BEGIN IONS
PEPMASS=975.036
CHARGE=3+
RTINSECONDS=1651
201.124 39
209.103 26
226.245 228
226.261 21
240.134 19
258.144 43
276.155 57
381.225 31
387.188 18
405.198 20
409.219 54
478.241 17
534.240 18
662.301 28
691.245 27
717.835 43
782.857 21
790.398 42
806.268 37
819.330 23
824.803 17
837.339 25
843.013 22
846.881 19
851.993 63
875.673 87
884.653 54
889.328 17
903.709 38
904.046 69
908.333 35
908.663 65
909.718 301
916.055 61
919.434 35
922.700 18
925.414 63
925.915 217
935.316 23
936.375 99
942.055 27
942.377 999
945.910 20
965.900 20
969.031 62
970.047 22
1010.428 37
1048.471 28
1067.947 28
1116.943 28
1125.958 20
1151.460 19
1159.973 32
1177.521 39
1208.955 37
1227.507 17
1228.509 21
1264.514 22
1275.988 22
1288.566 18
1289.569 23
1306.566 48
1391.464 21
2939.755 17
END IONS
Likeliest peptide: SLAHS[Phospho]DDES[Phospho]EEEKEEEEKQEEEK (99%)
PTMs: phosphorylation on S5 and phosphorylation on S9
Theoretical neutral mass: 2922.0853 Da
Fragment matches: [(201.124, "b_2"), (209.103, "internal AH"), (258.144, "y_2-18"), (276.155, "y_2"), (381.225, "a_4"), (387.188, "y_3-18"), (405.198, "y_3"), (409.219, "b_4"), (478.241, "b_5-98"), (534.240, "y_4"), (662.301, "y_5"), (691.245, "b_6"), (717.835, "y_11^2"), (790.398, "y_6"), (806.268, "b_7"), (824.803, "b_14-98^2"), (837.339, "b_8-98"), (846.881, "y_13^2"), (884.653, "y_20^3"), (889.328, "b_15-98^2"), (908.333, "y_21^3"), (908.663, "y_21^3 iso1"), (919.434, "y_7"), (935.316, "b_8"), (942.377, "prec-98^3"), (945.910, "y_15-98^2"), (969.031, "prec-18^3"), (1010.428, "y_16-98^2"), (1048.471, "y_8"), (1067.947, "y_17-98^2"), (1116.943, "y_17^2"), (1177.521, "y_9"), (1208.955, "y_19-98^2"), (1288.566, "y_10-18"), (1289.569, "y_10-18 iso1"), (1306.566, "y_10"), (1391.464, "b_12-98")]

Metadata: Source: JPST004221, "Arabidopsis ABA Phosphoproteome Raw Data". The biological material was derived from Arabidopsis thaliana. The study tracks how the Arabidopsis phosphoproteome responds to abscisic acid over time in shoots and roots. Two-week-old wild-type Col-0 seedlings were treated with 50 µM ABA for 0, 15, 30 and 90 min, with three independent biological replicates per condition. The sample: strain: Col-0; genotype: wild type; material: shoot; treatment: abscisic acid (ABA); dose: 50 µM; time: 90 min; extract: phosphopeptide enrichment (HAMMOC). Proteins were cut into peptides with trypsin. Measured on Q Exactive (HCD).